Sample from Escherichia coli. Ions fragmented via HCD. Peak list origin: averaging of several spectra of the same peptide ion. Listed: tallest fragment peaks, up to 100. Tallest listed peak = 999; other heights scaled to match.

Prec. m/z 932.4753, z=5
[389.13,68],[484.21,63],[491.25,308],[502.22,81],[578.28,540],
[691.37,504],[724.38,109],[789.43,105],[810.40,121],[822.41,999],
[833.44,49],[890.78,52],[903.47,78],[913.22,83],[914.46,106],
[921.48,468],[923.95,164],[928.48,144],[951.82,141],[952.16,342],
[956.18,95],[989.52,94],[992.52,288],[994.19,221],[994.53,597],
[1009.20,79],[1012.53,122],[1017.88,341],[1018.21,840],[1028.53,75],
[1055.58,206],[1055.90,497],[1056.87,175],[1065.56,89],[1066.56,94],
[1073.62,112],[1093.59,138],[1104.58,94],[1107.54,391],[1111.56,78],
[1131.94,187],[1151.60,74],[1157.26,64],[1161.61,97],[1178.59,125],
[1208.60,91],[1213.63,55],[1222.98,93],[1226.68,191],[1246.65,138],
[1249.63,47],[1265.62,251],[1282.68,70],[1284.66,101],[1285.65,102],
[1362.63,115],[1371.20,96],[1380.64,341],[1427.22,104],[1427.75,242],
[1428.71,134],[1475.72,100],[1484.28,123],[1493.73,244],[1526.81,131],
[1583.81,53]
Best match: VVITATQMLDSMIKN(+0.98)PRPTRAEAGDVANAILDGTDAVMLSGESAK (prob. 0.45) / VVITATQMLDSMIKNPRPTRAEAGDVAN(+0.98)AILDGTDAVMLSGESAK (prob. 0.40) / something unlisted (prob. 0.15)
Source protein: Pyruvate kinase I (pykF, P0AD61)
Position in protein: 273-317
Taxon: Escherichia coli
Peaks accounted for (top candidate):
mz,ion
389.13,internal DGTD
491.25,y5
578.28,y6
691.37,y7
822.41,y8
903.47,y9-H2O
921.48,y9
992.52,y10
994.53,b28+++
1018.21,b29+++
1055.58,b10-NH3
1055.90,b30+++
1093.59,b31+++
1107.54,y11
1131.94,b32+++
1208.60,y12
1222.98,b35+++
1246.65,b36+++
1265.62,y13
1282.68,b24-H2O++
1362.63,y14-H2O
1371.20,y28-H2O++
1380.64,y14
1475.72,y15-H2O
1493.73,y15
1526.81,b29++